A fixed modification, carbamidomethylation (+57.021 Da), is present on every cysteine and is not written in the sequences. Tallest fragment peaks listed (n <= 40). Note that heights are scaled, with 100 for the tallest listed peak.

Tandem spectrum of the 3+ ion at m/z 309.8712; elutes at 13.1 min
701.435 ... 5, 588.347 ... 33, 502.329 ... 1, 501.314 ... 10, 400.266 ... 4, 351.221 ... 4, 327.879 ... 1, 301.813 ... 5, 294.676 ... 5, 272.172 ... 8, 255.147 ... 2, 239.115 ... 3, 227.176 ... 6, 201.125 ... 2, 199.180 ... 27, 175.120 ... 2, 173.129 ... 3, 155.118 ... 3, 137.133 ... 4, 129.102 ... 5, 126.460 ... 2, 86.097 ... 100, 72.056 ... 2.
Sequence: ILLSTKPR
Reliability: 0.70
Close rivals: ILLTSKPR - 0.25
More than one sequence is compatible with the scan.
Interpreted peaks (best match): immonium L/I at 86.097; internal LS-CO at 173.129; y1 at 175.120; a2 at 199.180; internal LS at 201.125; b2 at 227.176; y2-NH3 at 255.147; y2 at 272.172; y5++ at 294.676; y6++ at 351.221; y3 at 400.266; y4 at 501.314; y5 at 588.347; y6 at 701.435

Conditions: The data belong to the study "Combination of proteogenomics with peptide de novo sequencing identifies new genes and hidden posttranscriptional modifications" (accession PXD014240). The analysed material came from Sordaria macrospora. Sample details: strain: R19027 (wild type); genotype: wild type; genome: PRJNA391581; material: mycelium; time: 7 days; medium: BMM liquid medium; method: trypsin digestion, pH 8. Digest: trypsin.